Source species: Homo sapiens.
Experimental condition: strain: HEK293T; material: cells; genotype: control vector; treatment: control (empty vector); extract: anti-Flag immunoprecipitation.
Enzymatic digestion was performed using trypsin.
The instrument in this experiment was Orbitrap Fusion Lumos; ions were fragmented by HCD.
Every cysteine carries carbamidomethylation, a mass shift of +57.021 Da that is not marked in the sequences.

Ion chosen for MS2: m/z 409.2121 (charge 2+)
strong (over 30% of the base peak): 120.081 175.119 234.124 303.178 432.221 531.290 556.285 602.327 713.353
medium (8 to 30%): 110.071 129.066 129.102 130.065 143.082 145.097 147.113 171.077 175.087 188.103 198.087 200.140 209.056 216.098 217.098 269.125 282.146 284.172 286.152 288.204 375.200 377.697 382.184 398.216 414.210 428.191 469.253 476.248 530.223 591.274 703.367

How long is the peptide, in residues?
It contains 7 residues.

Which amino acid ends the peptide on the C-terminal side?
That is arginine (R).

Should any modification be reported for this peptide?
No, none to report.

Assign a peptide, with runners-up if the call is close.
1. NTAVEQR (secure)

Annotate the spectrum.
175.119 = y1, 188.103 = a2, 198.087 = b2-H2O, 216.098 = b2, 269.125 = b3-H2O, 286.152 = y2-NH3, 303.178 = y2, 414.210 = y3-H2O, 432.221 = y3, 531.290 = y4, 602.327 = y5